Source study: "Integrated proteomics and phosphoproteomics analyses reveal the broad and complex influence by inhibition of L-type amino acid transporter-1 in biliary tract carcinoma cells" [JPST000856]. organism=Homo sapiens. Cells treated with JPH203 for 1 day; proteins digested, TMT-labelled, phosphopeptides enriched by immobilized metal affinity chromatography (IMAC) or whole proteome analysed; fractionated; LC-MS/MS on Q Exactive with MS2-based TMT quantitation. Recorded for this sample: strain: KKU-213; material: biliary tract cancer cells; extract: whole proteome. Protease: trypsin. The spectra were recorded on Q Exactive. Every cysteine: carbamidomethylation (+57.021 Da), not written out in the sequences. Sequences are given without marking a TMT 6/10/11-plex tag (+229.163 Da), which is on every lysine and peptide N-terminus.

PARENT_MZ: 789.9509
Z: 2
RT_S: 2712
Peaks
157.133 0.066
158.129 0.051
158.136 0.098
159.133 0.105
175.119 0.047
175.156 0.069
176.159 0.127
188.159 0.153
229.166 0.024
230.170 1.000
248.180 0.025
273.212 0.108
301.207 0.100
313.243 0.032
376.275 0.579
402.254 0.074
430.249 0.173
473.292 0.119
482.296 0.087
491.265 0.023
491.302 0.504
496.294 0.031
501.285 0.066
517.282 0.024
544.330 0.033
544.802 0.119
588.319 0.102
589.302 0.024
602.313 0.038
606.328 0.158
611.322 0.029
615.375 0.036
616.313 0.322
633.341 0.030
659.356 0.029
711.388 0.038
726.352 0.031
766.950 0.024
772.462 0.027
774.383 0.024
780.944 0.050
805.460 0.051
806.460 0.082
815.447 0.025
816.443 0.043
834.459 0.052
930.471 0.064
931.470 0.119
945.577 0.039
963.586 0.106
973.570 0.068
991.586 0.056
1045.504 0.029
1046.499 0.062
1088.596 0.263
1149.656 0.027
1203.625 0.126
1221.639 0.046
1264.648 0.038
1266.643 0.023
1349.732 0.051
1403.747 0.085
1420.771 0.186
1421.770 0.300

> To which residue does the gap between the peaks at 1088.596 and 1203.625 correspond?
The interval measures 115.029 and matches aspartate (D), residue mass 115.027.

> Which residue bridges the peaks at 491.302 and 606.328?
The spacing comes out at 115.026. That corresponds to asparagine (N) with deamidation, residue mass 115.027.

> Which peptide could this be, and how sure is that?
AEADKN[Deamidated]DK
Posterior probability: 0.99

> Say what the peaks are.
376.275 y1 | 491.302 y2 | 606.328 y3 | 963.586 y4 | 482.296 y4++ | 1149.656 y6 | 301.207 b1 | 430.249 b2 | 501.285 b3 | 616.313 b4 | 973.570 b5 | 1088.596 b6 | 544.802 b6++ | 1203.625 b7 | 602.313 b7++ | 588.319 y3-H2O | 589.302 y3-NH3 | 945.577 y4-H2O | 273.212 a1 | 402.254 a2 | 473.292 a3 | 780.944 precursor-H2O++ | 544.330 internal-ADK | 659.356 internal-ADKN[Deamidated] | 230.170 cleaved tag

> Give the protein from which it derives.
Heat shock protein HSP 90-alpha (HSP90AA1, P07900), residues 650 to 657; the same sequence is also encoded elsewhere (other genes: 2).